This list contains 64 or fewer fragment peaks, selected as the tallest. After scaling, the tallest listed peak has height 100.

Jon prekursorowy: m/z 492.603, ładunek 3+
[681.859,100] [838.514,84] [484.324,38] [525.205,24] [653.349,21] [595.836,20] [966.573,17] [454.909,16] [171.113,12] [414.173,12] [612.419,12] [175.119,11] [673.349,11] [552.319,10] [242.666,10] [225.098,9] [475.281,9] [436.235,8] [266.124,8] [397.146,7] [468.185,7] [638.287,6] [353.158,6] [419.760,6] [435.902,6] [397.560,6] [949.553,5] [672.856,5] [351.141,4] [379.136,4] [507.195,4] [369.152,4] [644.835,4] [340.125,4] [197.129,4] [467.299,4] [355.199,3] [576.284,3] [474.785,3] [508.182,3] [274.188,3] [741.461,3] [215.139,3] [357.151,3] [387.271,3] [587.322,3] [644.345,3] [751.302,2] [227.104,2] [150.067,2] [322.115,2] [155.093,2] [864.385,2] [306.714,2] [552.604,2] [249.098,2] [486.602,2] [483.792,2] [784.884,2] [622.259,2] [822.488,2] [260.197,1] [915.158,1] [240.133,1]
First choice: LGN[+0.9840]SHQPEKPLVR
Reliability: 99%
Mods: deamidation on N3; Matched intensity: 85%; Order taken from the database: none
Marked peaks: y12^2+ 681.859; y7 838.514; y4 484.324; y11^2+ 653.349; y10^2+ 595.836; y8 966.573; y12^3+ 454.909; b2 171.113; y5 612.419; y1 175.119; y12-NH3^2+ 673.349; y9^2+ 552.319; y4^2+ 242.666; internal SH 225.098; y8-NH3^2+ 475.281; y11^3+ isotope 436.235; internal HQ 266.124; internal GN[+0.9840]SH 397.146; internal N[+0.9840]SHQ 468.185; b6 638.287; internal SHQ 353.158; y7^2+ 419.760; y11^3+ 435.902; y10^3+ 397.560; y8-NH3 949.553; y12-H2O^2+ 672.856; y11-NH3^2+ 644.835; internal N[+0.9840]SH 340.125; y4-NH3 467.299; internal PEK 355.199; y8-H2O^2+ 474.785; y2 274.188; y6 741.461; y3 387.271; y10-NH3^2+ 587.322; y11-H2O^2+ 644.345; internal PE 227.104; internal N[+0.9840]SH-H2O 322.115; b8 864.385; y5^2+ 306.714; parent-H2O^3+ 486.602; y8^2+ 483.792

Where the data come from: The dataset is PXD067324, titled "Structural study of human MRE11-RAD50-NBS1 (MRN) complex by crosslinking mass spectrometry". The analysed material came from Homo sapiens. Crosslinking mass spectrometry of purified recombinant human MRE11-RAD50-NBS1 (MRN) complex bound to DNA in the presence of ATM, to support cryo-EM structural models of DNA end sensing. One crosslinked gel sample was injected twice with two stepped collision energy settings. Conditions of this sample: material: purified recombinant MRN complex with ATM and DNA; strain: Expi293F (expression host); treatment: BS3 crosslinking with 80 bp dsDNA, ATP and ATM; extract: in-gel trypsin digest. Cleaved with trypsin. Source instrument: Orbitrap Exploris 480. The peak lists were processed by MaxQuant, which moves fragments of known charge to their 1+ m/z.